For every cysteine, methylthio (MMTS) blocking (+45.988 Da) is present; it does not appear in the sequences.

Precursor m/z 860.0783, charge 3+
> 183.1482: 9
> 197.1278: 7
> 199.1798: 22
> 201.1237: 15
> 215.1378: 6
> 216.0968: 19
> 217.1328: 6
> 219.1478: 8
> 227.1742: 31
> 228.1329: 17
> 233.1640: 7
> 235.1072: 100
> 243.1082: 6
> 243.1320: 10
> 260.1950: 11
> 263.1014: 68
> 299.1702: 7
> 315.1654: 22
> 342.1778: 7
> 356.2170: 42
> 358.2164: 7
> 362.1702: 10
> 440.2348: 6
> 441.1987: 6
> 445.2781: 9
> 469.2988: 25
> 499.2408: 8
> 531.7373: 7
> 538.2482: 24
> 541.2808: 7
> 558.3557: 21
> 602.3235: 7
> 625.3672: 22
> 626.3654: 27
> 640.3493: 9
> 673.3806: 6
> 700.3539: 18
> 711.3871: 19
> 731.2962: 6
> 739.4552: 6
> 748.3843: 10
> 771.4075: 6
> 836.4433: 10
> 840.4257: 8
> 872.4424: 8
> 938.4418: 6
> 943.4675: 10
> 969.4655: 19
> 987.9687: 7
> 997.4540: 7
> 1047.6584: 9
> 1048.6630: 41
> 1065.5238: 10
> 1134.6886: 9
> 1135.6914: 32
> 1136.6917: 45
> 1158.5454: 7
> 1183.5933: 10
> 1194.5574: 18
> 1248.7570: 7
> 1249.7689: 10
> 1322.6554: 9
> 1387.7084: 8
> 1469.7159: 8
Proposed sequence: DFVQNVENYFKENDYDINALK
Confidence: almost certain
Also possible: none found
PTMs: none
Chemical formula: C116H168N28O39
Explained intensity: 32%
Bond coverage: 13 of 20
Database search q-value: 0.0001
Protein's organism: Saccharomyces cerevisiae
Order taken from the database: D1-F2, Q4-N5, E7-Y9, N13-D14, N18-A19, L20-K21
Assigned peaks:
> 183.1482: 9 none
> 197.1278: 7 none
> 199.1798: 22 none
> 201.1237: 15 none
> 215.1378: 6 none
> 216.0968: 19 none
> 217.1328: 6 none
> 219.1478: 8 none
> 227.1742: 31 none
> 228.1329: 17 none
> 233.1640: 7 none
> 235.1072: 100 a2
> 243.1082: 6 none
> 243.1320: 10 none
> 260.1950: 11 y2
> 263.1014: 68 b2
> 299.1702: 7 INA internal
> 315.1654: 22 none
> 342.1778: 7 VQN internal
> 356.2170: 42 none
> 358.2164: 7 none
> 362.1702: 10 b3
> 440.2348: 6 none
> 441.1987: 6 none
> 445.2781: 9 y4
> 469.2988: 25 none
> 499.2408: 8 none
> 531.7373: 7 none
> 538.2482: 24 none
> 541.2808: 7 none
> 558.3557: 21 y5
> 602.3235: 7 none
> 625.3672: 22 none
> 626.3654: 27 none
> 640.3493: 9 none
> 673.3806: 6 y6
> 700.3539: 18 none
> 711.3871: 19 none
> 731.2962: 6 none
> 739.4552: 6 none
> 748.3843: 10 none
> 771.4075: 6 none
> 836.4433: 10 y7
> 840.4257: 8 none
> 872.4424: 8 none
> 938.4418: 6 y15++
> 943.4675: 10 none
> 969.4655: 19 none
> 987.9687: 7 y16++
> 997.4540: 7 none
> 1047.6584: 9 none
> 1048.6630: 41 none
> 1065.5238: 10 y9
> 1134.6886: 9 none
> 1135.6914: 32 none
> 1136.6917: 45 none
> 1158.5454: 7 y19++
> 1183.5933: 10 none
> 1194.5574: 18 y10
> 1248.7570: 7 none
> 1249.7689: 10 none
> 1322.6554: 9 y11
> 1387.7084: 8 none
> 1469.7159: 8 y12
Probably co-isolated: LIELISPVIIPLGNPK (2+), giving b2 227.1742, b3 356.2170, b4 469.2988, y6 625.3672, y11 1134.6886

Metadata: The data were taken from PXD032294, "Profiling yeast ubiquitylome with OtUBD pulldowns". The sample material stems from Saccharomyces cerevisiae. The study tests an affinity resin built from a high-affinity ubiquitin-binding domain (OtUBD) for enriching ubiquitylated proteins from budding yeast lysates. One experiment compares OtUBD resin with a control resin under native and denaturing lysis. A second compares OtUBD-enriched ubiquitylomes of wild-type yeast with E3 ligase deletion strains (bre1Δ, pib1Δ) by label-free quantitation. Recorded for this sample: material: whole cell lysate, affinity pulldown eluate; medium: YPD; time: mid-exponential phase. The protease here was trypsin. The measurements were made on Q Exactive.